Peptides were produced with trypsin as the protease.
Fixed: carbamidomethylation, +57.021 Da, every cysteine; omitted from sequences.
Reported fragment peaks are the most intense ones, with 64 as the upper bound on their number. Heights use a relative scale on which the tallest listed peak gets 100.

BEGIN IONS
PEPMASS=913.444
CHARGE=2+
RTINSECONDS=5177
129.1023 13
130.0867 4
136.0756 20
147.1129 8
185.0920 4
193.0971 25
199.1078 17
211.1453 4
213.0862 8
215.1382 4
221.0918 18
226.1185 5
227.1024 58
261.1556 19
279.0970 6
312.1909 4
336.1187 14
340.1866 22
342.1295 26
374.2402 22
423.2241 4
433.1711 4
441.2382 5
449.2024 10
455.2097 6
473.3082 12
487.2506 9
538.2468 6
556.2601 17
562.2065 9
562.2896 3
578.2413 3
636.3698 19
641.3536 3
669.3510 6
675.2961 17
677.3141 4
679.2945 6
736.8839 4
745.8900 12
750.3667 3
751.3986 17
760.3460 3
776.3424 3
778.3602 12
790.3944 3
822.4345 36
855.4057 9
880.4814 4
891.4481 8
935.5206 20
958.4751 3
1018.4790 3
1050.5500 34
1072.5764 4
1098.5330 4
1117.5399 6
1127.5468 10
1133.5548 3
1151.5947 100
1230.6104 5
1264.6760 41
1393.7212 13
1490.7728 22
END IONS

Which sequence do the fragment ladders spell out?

Precursor record: m/z 913.444 | charge 2+ | neutral mass 1824.873 Da.

The y series is read from the C-terminus and starts from water plus a proton (19.018):
y1 147.1129: +128.0951 = K
y2 261.1556: +114.0427 = N
y3 374.2402: +113.0846 = L/I
y4 473.3082: +99.0680 = V
y5 636.3698: +163.0616 = Y
y6 751.3986: +115.0288 = D
y7 822.4345: +71.0359 = A
y8 935.5206: +113.0861 = L/I
y9 1050.5500: +115.0294 = D
y10 1151.5947: +101.0447 = T
y11 1264.6760: +113.0813 = L/I
y12 1393.7212: +129.0452 = E
y13 1490.7728: +97.0516 = P
From the last y ion to the intact peptide (MH+): 335.11 = a gap, not read here

We read the b series from the N-terminus, starting from a proton (1.007):
b2 221.0918: +220.0845 = tentatively G + Y, order unknown
b3 336.1187: +115.0269 = D
b4 433.1711: +97.0524 = P
b6 675.2961: +242.1250 = tentatively E + L/I, or K + N, order unknown
b7 776.3424: +101.0463 = T

Sequence with mass gaps: <220.0845>DPELTDLADYVLNK. L is written for L/I.

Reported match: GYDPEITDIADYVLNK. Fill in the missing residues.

The gap of 220.0845 is GY, calculated 220.085.
Peptide mass: 1824.878 Da (calculated).

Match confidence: 0.99
Labelled peaks: 129.10 y1-H2O; 130.09 y1-NH3; 136.08 Y immonium; 147.11 y1; 185.09 int(DP-CO); 193.10 a2; 199.11 int(PE-CO); 213.09 int(DP); 215.14 int(IT); 221.09 b2; 227.10 int(PE); 261.16 y2; 279.10 int(YD); 336.12 b3; 340.19 int(PEI); 342.13 int(DPE); 374.24 y3; 433.17 b4; 449.20 int(ADYV); 455.21 int(DPEI); 473.31 y4; 556.26 int(PEITD); 636.37 y5; 675.30 b6; 736.88 y13-H2O++; 745.89 y13++; 751.40 y6; 776.34 b7; 822.43 y7; 935.52 y8; 1050.55 y9; 1151.59 y10; 1264.68 y11; 1393.72 y12; 1490.77 y13